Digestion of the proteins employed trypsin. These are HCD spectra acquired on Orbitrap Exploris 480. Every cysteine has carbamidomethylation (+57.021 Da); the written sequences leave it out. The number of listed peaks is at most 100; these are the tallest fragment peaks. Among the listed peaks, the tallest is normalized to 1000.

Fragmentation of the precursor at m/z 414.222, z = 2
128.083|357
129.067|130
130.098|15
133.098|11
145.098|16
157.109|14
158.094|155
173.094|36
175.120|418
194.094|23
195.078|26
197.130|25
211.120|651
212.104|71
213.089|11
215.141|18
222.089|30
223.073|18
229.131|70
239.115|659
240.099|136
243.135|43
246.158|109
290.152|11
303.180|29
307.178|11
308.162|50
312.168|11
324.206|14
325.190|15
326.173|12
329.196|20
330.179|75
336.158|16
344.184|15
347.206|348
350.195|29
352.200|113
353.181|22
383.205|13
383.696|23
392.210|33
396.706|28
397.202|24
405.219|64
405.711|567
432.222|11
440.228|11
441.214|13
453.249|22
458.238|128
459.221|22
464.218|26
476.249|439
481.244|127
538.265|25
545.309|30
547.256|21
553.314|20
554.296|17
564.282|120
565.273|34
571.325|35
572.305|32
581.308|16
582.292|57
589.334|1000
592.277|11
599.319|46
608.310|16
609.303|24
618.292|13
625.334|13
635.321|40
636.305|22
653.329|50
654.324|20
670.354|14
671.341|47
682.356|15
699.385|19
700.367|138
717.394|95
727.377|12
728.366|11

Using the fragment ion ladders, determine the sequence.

The precursor, m/z 414.222 with charge state 2+, has neutral mass 826.429 Da.

We read the y series from the C-terminus, starting from water plus a proton (19.018):
y1 175.120: +156.102 = R
y2 246.158: +71.038 = A
y3 347.206: +101.048 = T
From the last y ion up to MH+: 480.23 = unidentified residues

The b-ion series, read from the N-terminus, with a start of 1.007 (one proton):
b? 240.099: +239.092 = unidentified residues
b? 353.181: +113.082 = L/I
b? 481.244: +128.063 = Q
b? 582.292: +101.048 = T
b? 653.329: +71.037 = A
The gap from the last b ion to the whole peptide (MH+, less water) is 156.10, which corresponds to R

These singly charged ions give only part of the sequence: <239.092>LQTAR. Mass does not tell L from I, so L stands for either.

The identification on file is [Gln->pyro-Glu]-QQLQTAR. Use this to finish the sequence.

239.092 = [Gln->pyro-Glu]-QQ (calculated 239.091)
Peptide mass: 826.430 Da (calculated).

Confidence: 0.95
Peak labels: 405.711 -> precursor-NH3++; 175.120 -> y1; 347.206 -> y3; 158.094 -> y1-NH3; 240.099 -> b2; 458.238 -> y4-NH3; 481.244 -> b4; 564.282 -> b5-H2O; 246.158 -> y2; 330.179 -> y3-NH3; 212.104 -> a2; 229.131 -> y2-NH3; 405.219 -> precursor-H2O++; 582.292 -> b5; 653.329 -> b6; 635.321 -> b6-H2O; 571.325 -> y5-NH3; 222.089 -> b2-H2O; 350.195 -> y6-NH3++; 464.218 -> b4-NH3; 353.181 -> b3; 453.249 -> a4; 636.305 -> b6-NH3; 329.196 -> y3-H2O; 699.385 -> y6-NH3; 223.073 -> b2-NH3; 554.296 -> a5; 336.158 -> b3-NH3; 325.190 -> a3; 157.109 -> y1-H2O; 625.334 -> a6